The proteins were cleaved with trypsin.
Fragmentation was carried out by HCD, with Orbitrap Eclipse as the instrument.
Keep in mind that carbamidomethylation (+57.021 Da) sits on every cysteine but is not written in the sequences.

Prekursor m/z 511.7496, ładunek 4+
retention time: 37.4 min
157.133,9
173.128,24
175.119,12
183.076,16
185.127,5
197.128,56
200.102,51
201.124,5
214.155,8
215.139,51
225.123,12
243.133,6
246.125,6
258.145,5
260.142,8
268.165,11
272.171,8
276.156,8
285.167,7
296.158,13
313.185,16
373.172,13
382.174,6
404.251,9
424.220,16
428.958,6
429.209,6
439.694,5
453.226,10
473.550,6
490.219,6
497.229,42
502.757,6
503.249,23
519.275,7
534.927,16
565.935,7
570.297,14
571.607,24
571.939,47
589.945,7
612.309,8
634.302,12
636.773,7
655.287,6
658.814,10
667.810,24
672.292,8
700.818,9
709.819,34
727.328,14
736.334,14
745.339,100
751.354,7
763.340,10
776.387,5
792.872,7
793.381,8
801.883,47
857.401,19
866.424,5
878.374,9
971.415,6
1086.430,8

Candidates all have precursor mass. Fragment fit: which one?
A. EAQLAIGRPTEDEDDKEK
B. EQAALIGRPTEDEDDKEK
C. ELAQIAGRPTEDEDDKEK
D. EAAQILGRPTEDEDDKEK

Answer C: ELAQIAGRPTEDEDDKEK. Ion matches (b and y): 13 for A, 11 for B, 16 for C and 11 for D.

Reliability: 0.99
Fragment matches:
157.133,int LA-CO
185.127,int LA
200.102,int AQ
215.139,a2
225.123,b2-H2O
243.133,b2
258.145,y2-H2O
260.142,y4²⁺
276.156,y2
285.167,int AGR
296.158,b3-H2O
313.185,int LAQ
373.172,y6-H2O²⁺
382.174,y6²⁺
404.251,y3
424.220,b4-H2O
439.694,y7²⁺
473.550,y12³⁺
497.229,y13³⁺
519.275,y4
534.927,y14³⁺
634.302,y5
700.818,y12-H2O²⁺
709.819,y12²⁺
736.334,y13-H2O²⁺
745.339,y13²⁺
763.340,y6
792.872,y14-H2O²⁺
793.381,y14-H2O²⁺ iso1
801.883,y14²⁺
857.401,y15-NH3²⁺
878.374,y7